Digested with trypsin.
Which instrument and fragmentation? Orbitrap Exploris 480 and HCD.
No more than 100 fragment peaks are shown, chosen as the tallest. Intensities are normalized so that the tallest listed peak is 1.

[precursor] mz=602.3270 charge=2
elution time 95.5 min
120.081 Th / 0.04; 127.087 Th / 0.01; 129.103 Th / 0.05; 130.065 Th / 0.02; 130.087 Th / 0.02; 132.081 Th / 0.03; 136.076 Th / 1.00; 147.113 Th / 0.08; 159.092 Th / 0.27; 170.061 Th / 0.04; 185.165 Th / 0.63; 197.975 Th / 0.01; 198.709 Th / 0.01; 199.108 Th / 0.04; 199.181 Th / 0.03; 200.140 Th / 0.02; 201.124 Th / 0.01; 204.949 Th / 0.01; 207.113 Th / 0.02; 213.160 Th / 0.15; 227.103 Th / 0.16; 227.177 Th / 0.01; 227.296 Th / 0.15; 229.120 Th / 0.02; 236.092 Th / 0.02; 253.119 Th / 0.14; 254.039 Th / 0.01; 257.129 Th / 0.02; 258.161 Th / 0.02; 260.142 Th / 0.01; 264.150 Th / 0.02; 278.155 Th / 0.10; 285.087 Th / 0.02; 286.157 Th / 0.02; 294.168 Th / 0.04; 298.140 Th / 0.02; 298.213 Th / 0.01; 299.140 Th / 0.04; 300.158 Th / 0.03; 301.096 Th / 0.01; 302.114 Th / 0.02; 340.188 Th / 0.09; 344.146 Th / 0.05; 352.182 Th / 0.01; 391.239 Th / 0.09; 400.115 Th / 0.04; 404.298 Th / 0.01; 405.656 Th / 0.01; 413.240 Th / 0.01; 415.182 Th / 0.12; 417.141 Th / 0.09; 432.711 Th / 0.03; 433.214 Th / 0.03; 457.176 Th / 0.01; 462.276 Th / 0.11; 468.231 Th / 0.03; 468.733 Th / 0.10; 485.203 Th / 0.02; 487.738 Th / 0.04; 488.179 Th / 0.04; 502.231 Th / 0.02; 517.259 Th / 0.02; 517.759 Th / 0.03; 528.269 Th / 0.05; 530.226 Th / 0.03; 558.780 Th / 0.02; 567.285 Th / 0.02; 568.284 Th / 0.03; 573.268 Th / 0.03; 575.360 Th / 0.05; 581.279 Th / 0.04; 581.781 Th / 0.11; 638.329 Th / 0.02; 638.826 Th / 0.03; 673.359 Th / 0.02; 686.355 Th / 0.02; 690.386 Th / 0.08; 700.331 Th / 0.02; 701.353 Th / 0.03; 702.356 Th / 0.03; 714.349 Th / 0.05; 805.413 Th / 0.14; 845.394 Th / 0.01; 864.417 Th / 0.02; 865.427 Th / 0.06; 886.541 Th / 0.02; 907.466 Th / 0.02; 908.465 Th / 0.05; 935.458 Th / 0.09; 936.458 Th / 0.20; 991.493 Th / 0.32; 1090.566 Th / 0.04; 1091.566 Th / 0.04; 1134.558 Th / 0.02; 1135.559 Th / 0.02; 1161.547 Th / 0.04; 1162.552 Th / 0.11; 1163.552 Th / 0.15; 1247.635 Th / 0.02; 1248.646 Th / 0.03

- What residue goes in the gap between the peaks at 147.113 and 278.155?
  Gap: 131.042 | Match: methionine (M) | Residue mass: 131.040

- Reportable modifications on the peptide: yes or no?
  The answer is no.

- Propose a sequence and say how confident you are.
  IVWDDIAIMK (secure)

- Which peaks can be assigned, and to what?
  y1-H2O 129.103
y1-NH3 130.087
y1 147.113
immonium W 159.092
a2 185.165
b2 213.160
y2-H2O 260.142
y2 278.155
int. IAI 298.213
int. DIA 300.158
int. DDI 344.146
y3 391.239
int. DIAI 413.240
int. DDIA 415.182
int. WDD 417.141
y4 462.276
y8-NH3 2+ 487.738
int. WDDI 530.226
y5 575.360
y6-NH3 673.359
y6 690.386
y7 805.413
y8 991.493
y9 1090.566
y9 isotope 1091.566

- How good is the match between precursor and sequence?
  Against the calculated m/z of 602.3257, the error is +2.1 ppm.

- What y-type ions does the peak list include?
  y1, y2, y3, y4, y5, y6, y7, y8 and y9.

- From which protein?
  Protein CHROMATIN REMODELING 4 (CHR4, F4KBP5), residues 1225 to 1234; it is shared, with other genes numbering 3.